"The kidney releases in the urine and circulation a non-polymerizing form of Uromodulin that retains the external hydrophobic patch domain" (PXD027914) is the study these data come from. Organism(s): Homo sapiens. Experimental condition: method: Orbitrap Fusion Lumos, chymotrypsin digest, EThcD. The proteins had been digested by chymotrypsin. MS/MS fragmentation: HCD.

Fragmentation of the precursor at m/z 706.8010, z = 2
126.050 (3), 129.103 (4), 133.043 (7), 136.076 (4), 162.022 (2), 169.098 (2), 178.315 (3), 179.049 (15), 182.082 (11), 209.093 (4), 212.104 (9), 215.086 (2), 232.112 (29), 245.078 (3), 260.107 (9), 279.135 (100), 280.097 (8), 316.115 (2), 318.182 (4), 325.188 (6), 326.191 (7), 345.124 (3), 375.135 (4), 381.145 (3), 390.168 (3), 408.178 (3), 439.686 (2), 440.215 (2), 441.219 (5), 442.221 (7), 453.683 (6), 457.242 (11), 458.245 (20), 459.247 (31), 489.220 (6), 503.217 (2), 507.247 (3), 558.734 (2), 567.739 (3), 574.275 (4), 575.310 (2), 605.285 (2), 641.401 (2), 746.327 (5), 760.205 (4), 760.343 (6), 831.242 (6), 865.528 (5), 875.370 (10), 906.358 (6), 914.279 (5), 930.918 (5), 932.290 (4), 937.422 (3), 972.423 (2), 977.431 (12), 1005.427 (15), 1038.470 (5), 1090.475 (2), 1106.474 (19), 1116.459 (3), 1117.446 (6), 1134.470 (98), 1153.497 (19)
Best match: C(cam)VDTNRC(cam)VEPY 0.99
Elemental formula: C57H89N17O21S2; Calculated mass: 1411.5860 Da; Backbone bonds with an ion: 8 of 10; From protein: EGF-containing fibulin-like extracellular matrix protein 2 (EFEMP2, O95967)
Peak assignments: 133.043: a1, 136.076: immonium Y, 182.082: y1, 232.112: a2, 260.107: b2, 279.135: y2, 375.135: b3, 390.168: y3-H2O, 408.178: y3, 453.683: b7^2+, 503.217: b8^2+, 507.247: y4, 558.734: b9-H2O^2+, 567.739: b9^2+, 746.327: b6, 906.358: b7, 937.422: y7, 977.431: a8, 1005.427: b8, 1038.470: y8, 1106.474: a9, 1116.459: b9-H2O, 1117.446: b9-NH3, 1134.470: b9, 1153.497: y9